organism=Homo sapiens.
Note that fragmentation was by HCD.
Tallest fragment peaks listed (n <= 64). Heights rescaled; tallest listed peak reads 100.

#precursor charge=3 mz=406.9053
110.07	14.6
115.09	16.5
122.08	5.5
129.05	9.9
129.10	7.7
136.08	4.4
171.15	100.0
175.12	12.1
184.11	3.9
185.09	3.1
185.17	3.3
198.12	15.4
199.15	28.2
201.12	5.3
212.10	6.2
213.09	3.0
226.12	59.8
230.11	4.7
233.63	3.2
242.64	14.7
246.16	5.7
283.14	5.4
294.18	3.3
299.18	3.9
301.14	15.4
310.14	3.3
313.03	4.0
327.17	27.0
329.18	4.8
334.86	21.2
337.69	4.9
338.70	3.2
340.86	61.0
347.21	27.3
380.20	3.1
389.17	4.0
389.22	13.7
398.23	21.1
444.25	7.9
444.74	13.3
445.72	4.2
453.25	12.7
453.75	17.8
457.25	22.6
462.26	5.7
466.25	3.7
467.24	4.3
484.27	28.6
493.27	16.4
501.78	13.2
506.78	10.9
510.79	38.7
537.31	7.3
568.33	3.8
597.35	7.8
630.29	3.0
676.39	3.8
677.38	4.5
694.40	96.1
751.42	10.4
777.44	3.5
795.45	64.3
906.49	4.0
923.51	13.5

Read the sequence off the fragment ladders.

Precursor m/z 406.9053 at 3+ works out to 1217.694 Da neutral mass.

y series (read from the C-terminus; start 19.018, water plus a proton):
y1 175.12: +156.10 = R
y2 246.16: +71.04 = A
y3 347.21: +101.05 = T
y4 484.27: +137.06 = H
y5 597.35: +113.08 = L/I
y6 694.40: +97.05 = P
y7 795.45: +101.05 = T
y8 923.51: +128.06 = Q
Gap from the last y ion to MH+: 295.19 = unidentified residues

That gives [gap 295.19]QTPLHTAR; these steps do not settle the rest. L is written for L/I.

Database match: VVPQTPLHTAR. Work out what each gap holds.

VVP weighs 295.190, for the gap of 295.19.
Whole peptide: calculated 1217.688 Da, measured 1217.694.

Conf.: very high, 99%
Identified fragments: y(1) at 175.12, y(2) at 246.16, y(3) at 347.21, y(4) at 484.27, y(4)^2+ at 242.64, y(5) at 597.35, y(5)^2+ at 299.18, y(6) at 694.40, y(7) at 795.45, y(7)^2+ at 398.23, y(8) at 923.51, y(8)^2+ at 462.26, y(9)^2+ at 510.79, y(9)^3+ at 340.86, b(2) at 199.15, y(4)-H2O at 466.25, y(4)-NH3 at 467.24, y(4)-H2O^2+ at 233.63, y(6)-H2O at 676.39, y(6)-NH3 at 677.38, y(6)-H2O^2+ at 338.70, y(7)-H2O at 777.44, y(7)-H2O^2+ at 389.22, y(8)-NH3 at 906.49, y(8)-H2O^2+ at 453.25, y(8)-NH3^2+ at 453.75, y(9)-H2O^2+ at 501.78, a(2) at 171.15, internal PQ-CO at 198.12, internal QT-H2O at 212.10, internal PQ at 226.12, internal QT at 230.11, internal PQT at 327.17, internal PQTPL at 537.31, H immonium at 110.07